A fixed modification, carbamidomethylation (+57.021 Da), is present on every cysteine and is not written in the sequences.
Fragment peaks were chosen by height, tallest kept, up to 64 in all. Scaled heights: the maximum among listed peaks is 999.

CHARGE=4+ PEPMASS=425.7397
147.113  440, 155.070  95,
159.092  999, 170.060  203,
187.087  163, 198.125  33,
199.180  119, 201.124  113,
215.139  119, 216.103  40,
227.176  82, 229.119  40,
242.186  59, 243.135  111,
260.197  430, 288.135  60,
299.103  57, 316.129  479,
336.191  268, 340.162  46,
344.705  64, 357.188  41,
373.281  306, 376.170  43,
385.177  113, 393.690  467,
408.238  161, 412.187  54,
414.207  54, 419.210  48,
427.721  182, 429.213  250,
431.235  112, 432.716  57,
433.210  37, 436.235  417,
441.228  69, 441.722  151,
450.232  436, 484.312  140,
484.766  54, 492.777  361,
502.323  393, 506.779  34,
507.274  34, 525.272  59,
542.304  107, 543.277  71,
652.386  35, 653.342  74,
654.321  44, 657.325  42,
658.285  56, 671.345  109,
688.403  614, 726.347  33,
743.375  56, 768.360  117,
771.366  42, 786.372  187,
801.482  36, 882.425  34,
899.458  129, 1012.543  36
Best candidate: KNNGKEDLIWEILK
Est. probability: 0.99
Molecular formula: C77H126N20O23 | Mass error: -0.5 ppm | Backbone bonds with an ion: 11 of 13 | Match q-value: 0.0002 | Source protein: Serotransferrin (Tf, Q921I1) | Order not fixed by the main ion series: K1-N3
Fragment ions:
147.113  440 y1, 155.070  95 ?,
159.092  999 Imm-W, 170.060  203 ?,
187.087  163 ?, 198.125  33 ?,
199.180  119 LI-CO internal, 201.124  113 DL-CO internal,
215.139  119 EI-CO internal, 216.103  40 ?,
227.176  82 LI internal, 229.119  40 DL internal,
242.186  59 y2-H2O, 243.135  111 EI internal,
260.197  430 y2, 288.135  60 WE-CO internal,
299.103  57 ?, 316.129  479 WE internal,
336.191  268 y5-NH3++, 340.162  46 b3-NH3,
344.705  64 y5++, 357.188  41 b3,
373.281  306 y3, 376.170  43 ?,
385.177  113 b7-NH3++, 393.690  467 b7++,
408.238  161 ?, 412.187  54 ?,
414.207  54 b4, 419.210  48 ?,
427.721  182 ?, 429.213  250 IWE internal,
431.235  112 ?, 432.716  57 ?,
433.210  37 ?, 436.235  417 ?,
441.228  69 b8-H2O++, 441.722  151 b8-NH3++,
450.232  436 b8++, 484.312  140 y4-H2O,
484.766  54 ?, 492.777  361 ?,
502.323  393 y4, 506.779  34 b9++,
507.274  34 ?, 525.272  59 b5-NH3,
542.304  107 b5, 543.277  71 ?,
652.386  35 ?, 653.342  74 b6-H2O,
654.321  44 b6-NH3, 657.325  42 ?,
658.285  56 ?, 671.345  109 b6,
688.403  614 y5, 726.347  33 ?,
743.375  56 ?, 768.360  117 b7-H2O,
771.366  42 ?, 786.372  187 b7,
801.482  36 y6, 882.425  34 b8-NH3,
899.458  129 b8, 1012.543  36 b9

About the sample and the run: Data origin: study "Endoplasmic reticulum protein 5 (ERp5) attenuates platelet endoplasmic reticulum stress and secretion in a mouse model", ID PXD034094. Sample origin: Mus musculus. Recorded for this sample: genotype: wild type; material: platelet releasate; treatment: thrombin 0.5 U/ml; time: 5 min; sex: male. Digest: trypsin. Precursors were fragmented using HCD; instrument: Q Exactive HF.